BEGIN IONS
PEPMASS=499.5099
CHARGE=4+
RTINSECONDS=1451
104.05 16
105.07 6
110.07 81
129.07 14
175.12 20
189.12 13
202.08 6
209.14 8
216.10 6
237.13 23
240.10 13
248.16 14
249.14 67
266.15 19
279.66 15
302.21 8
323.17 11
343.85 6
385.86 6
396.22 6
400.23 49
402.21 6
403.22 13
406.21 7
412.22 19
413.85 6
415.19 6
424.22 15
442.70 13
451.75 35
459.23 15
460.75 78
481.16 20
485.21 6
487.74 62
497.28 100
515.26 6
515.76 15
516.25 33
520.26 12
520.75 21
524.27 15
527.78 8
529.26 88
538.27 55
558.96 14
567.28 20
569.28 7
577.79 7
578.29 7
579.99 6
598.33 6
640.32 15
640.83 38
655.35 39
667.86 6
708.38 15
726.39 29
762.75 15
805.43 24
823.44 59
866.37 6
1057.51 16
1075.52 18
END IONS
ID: HVALHSASNGTPPAGTPPGAR
P(correct): 99%
Other contenders: n/a
Error: +1.1 ppm
Intensity explained: 74%
Neutral mass: 1994.010 Da
Residues whose order the peaks leave open: H1-V2, A3-H5, S6-A7, P18-A20
Fragment matches: 497.28 -> y5 | 529.26 -> b11-H2O²⁺ | 110.07 -> immonium H | 460.75 -> y10²⁺ | 249.14 -> y5²⁺ | 487.74 -> b10²⁺ | 823.44 -> y9 | 538.27 -> b11²⁺ | 400.23 -> y4 | 655.35 -> y7 | 451.75 -> y10-H2O²⁺ | 726.39 -> y8 | 805.43 -> y9-H2O | 237.13 -> b2 | 175.12 -> y1 | 266.15 -> PPA internal | 412.22 -> y9²⁺ | 1075.52 -> b11 | 1057.51 -> b11-H2O | 424.22 -> PPAGT internal | 459.23 -> b9²⁺ | 279.66 -> b5²⁺ | 640.32 -> y14²⁺ | 708.38 -> y8-H2O | 129.07 -> AG internal | 403.22 -> y9-H2O²⁺ | 323.17 -> PPAG internal | 209.14 -> a2 | 578.29 -> b12-H2O²⁺ 13C | 577.79 -> b12-H2O²⁺ | 402.21 -> b8²⁺ | 202.08 -> SN internal | 598.33 -> y6

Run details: organism=Homo sapiens. The study maps SUMOylation sites across the human proteome with a K0-SUMO enrichment strategy and examines co-modification with phosphorylation. U2OS cells were analysed in four replicates under control conditions and, as indicated by the CI label, after inhibition of cyclin-dependent kinases. Each sample was measured unfractionated and as seven fractions. The digestion used trypsin. The technique used to fragment the peptides was HCD.